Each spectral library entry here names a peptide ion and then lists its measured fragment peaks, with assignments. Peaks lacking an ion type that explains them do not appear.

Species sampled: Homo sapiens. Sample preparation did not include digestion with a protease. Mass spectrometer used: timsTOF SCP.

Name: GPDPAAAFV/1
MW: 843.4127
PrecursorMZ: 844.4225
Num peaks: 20
240.138 58 int. PAA
270.110 40 b3
284.127 42 int. DPA
311.173 99 int. PAAA
381.179 32 int. PDPA
407.226 36 y4
410.206 38 a5
438.199 249 b5
458.244 126 int. PAAAF
481.240 71 a6
491.230 31 b6-18
509.236 811 b6
523.256 27 int. PDPAAA
552.279 122 a7
562.263 80 b7-18
575.319 688 y6
580.273 999 b7
699.352 105 a8
709.331 77 b8-18
727.343 746 b8
ID confidence: 99%

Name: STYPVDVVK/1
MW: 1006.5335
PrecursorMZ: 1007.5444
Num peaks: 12
246.183 117 y2
362.174 130 int. TYP
460.281 106 y4
548.274 101 b5
645.286 245 b6-18
656.398 999 y6
663.300 223 b6
734.366 98 a7
744.358 232 b7-18
762.368 85 b7
819.454 86 y7
861.435 95 b8
ID confidence: 99%

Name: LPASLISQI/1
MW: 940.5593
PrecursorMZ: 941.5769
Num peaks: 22
211.142 21 b2
256.132 48 int. PAS
341.221 98 a4
347.196 52 y3
351.204 305 b4-18
369.216 502 b4
442.268 37 y4-18
454.305 338 a5
460.276 103 y4
464.288 349 b5-18
482.298 999 b5
567.388 438 a6
577.368 77 b6-18
595.382 863 b6
654.421 154 a7
660.393 124 y6
664.407 192 b7-18
682.412 395 b7
792.463 253 b8-18
810.474 410 b8
828.483 177 y8
923.562 110 precursor-18
ID confidence: 98%

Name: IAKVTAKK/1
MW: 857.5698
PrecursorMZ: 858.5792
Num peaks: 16
313.229 125 b3
346.245 80 y3
394.284 231 b4-18
412.297 165 b4
447.294 319 y4
495.321 164 b5-18
513.338 263 b5
546.365 68 y5
556.388 118 a6
566.369 47 b6-18
584.377 999 b6
674.453 128 y6
675.467 11 y6 13C
712.475 832 b7
745.498 155 y7
840.566 439 precursor-18
ID confidence: 99%

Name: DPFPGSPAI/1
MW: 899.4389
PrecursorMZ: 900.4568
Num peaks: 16
213.092 23 b2
300.196 29 y3
360.157 43 b3
389.184 25 int. FPGS
410.201 25 int. PGSPA
457.213 46 b4
486.237 15 a5
514.234 36 b5
523.295 85 y6-18
541.300 999 y6
583.253 107 b6-18
601.262 368 b6
688.368 266 y7
769.351 61 b8
785.418 21 y8
882.449 18 precursor-18
ID confidence: 99%